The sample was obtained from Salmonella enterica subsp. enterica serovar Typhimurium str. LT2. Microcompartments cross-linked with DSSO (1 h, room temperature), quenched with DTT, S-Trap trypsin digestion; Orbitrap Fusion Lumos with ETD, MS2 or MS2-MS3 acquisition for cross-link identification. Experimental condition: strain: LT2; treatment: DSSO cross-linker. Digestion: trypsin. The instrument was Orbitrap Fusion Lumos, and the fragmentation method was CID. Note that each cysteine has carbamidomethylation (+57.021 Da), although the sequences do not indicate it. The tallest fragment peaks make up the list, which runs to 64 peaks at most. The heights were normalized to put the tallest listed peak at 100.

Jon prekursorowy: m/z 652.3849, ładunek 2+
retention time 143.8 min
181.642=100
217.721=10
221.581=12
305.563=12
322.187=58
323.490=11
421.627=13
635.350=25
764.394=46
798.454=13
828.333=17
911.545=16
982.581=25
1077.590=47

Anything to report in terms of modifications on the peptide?
No, nothing to report.

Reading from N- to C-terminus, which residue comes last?
It is arginine (R).

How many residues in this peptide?
A total of 11 residues.

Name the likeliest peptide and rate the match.
LISLIEEIAFR
Confidence: 99%

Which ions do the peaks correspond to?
{"y2": 322.187, "y5": 635.350, "y6": 764.394, "b7": 798.454, "b8": 911.545, "b9": 982.581, "y9": 1077.590}

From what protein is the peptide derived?
Propanal dehydrogenase (CoA-propanoylating) (pduP, Q9XDN1, Salmonella typhimurium), residues 174 to 184; the same sequence is also encoded elsewhere (other genes: 15).

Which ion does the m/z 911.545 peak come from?
m/z 911.545 is assigned as b8, that is, the first 8 residues (LISLIEEI), charge 1+.